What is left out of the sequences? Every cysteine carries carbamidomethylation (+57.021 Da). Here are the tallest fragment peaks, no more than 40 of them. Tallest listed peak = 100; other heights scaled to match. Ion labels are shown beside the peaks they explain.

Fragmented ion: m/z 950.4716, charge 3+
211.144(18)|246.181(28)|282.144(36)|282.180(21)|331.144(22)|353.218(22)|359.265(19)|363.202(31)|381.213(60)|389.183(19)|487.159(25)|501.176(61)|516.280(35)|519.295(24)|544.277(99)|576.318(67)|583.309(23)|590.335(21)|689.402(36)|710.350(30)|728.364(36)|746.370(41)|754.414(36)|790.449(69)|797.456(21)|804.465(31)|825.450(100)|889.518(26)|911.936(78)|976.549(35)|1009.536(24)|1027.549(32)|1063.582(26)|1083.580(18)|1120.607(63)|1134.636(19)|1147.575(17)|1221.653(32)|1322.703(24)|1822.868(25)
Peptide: unknown
Measured neutral mass: 2848.393 Da

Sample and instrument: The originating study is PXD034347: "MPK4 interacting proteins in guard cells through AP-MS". Species of origin: Arabidopsis thaliana. Experimental condition: treatment: bait: anti-FLAG immunoprecipitation; extract: anti-FLAG immunoprecipitate. Digestion was done with trypsin. Instrument and fragmentation method: Q Exactive, HCD.